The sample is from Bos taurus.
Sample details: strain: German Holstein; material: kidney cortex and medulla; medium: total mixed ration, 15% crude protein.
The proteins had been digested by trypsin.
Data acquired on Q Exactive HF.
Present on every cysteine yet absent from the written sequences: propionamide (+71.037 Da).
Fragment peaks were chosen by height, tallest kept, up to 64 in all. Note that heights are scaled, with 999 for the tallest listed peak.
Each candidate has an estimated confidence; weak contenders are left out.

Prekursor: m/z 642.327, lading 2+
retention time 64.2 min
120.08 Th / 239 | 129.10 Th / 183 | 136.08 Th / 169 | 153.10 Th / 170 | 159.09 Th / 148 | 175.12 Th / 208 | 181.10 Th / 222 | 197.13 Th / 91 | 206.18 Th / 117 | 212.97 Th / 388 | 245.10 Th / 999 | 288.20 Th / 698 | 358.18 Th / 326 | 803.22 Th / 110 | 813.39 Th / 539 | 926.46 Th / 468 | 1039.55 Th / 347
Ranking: {"PM(ox)ILGYW(kyn)DIR": 0.85}
Theoretical neutral mass: 1282.6380 Da
Bond coverage: 5 of 9
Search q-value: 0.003
Neutral mass: 1282.639 Da
Residues whose order the peaks leave open: P1-M2, G5-D8
Fragment matches: 245.10 = b2, 288.20 = y2, 813.39 = y6, 926.46 = y7, 1039.55 = y8, 358.18 = b3, 181.10 = b2-CH4SO, 175.12 = y1, 136.08 = Imm-Y, 159.09 = Imm-W